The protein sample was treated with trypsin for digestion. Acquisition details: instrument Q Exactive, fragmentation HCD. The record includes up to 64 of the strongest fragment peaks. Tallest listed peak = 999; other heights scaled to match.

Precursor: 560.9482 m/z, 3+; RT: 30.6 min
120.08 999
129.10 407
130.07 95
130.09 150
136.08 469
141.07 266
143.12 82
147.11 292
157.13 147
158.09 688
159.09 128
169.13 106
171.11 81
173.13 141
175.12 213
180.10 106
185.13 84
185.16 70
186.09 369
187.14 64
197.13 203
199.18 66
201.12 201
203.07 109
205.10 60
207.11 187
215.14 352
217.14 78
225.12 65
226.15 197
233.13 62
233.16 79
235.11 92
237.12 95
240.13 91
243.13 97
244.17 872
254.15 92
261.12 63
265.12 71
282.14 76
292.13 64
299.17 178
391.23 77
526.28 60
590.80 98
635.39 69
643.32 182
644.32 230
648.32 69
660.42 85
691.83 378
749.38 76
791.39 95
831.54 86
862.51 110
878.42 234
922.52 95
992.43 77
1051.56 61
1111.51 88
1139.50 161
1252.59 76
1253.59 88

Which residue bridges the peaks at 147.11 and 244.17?
A difference of 97.06 is observed; it matches proline (P), residue mass 97.05.

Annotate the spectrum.
120.08,imm F
244.17,y2
158.09,a2
129.10,y1-H2O
691.83,y11++
186.09,b2
147.11,y1
201.12,internal LS
226.15,y2-H2O
299.17,b3
130.09,y1-NH3
157.13,internal AL-CO
173.13,internal LS-CO
203.07,internal SD
590.80,y9++
922.52,y7
660.42,y5
185.13,internal AL
391.23,y3
282.14,b3-NH3
648.32,y10++
1051.56,y8
526.28,y8++

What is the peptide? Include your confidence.
NALSDEEFDRLFPK
Match confidence: almost certain, 99%

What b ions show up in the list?
b2 and b3.

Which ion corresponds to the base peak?
The ion imm F accounts for m/z 120.08: the immonium ion of phenylalanine.

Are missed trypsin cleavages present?
After R10; 1 in total.